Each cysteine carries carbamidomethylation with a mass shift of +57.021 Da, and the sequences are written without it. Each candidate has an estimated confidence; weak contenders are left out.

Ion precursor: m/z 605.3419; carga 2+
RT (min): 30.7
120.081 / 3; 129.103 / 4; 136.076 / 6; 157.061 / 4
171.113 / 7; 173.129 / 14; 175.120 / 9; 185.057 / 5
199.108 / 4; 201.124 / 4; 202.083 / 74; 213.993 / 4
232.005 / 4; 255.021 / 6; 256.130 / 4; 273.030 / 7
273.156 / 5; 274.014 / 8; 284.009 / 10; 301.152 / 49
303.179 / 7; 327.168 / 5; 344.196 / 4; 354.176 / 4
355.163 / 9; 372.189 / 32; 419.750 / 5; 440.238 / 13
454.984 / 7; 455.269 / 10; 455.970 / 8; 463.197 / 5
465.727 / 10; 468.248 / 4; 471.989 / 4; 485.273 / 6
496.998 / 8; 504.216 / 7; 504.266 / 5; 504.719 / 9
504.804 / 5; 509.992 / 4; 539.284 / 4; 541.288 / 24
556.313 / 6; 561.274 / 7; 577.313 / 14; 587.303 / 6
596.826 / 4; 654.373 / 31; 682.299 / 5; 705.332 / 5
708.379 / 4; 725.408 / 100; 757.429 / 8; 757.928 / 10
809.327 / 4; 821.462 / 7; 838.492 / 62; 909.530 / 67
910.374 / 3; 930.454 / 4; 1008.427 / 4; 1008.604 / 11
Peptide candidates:
#1 SNVAIALTHQR [confident]
Calculated monoisotopic mass: 1208.6626 Da; Mass error: +5.5 ppm; Share of listed intensity explained: 72%; Cleavages seen: 9 of 10; From protein: Potassium/sodium hyperpolarization-activated cyclic nucleotide-gated channel 3 (HCN3, Q9P1Z3); Protein positions: 618-628
Identified fragments: y1 at 175.12; y2 at 303.18; y3 at 440.24; y4 at 541.29; y5 at 654.37; y6 at 725.41; y7 at 838.49; y7^2 at 419.75; y8 at 909.53; y8^2 at 455.27; y9 at 1008.60; y9^2 at 504.80; b2 at 202.08; b3 at 301.15; b4 at 372.19; b5 at 485.27; b6 at 556.31; y6-NH3 at 708.38; y7-NH3 at 821.46; b2-NH3 at 185.06; b4-H2O at 354.18; b4-NH3 at 355.16; b5-NH3 at 468.25; b6-NH3 at 539.28; a3 at 273.16; a4 at 344.20; parent-NH3^2 at 596.83; internal VA at 171.11

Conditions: Species: Homo sapiens. The peptide ions were fragmented by HCD.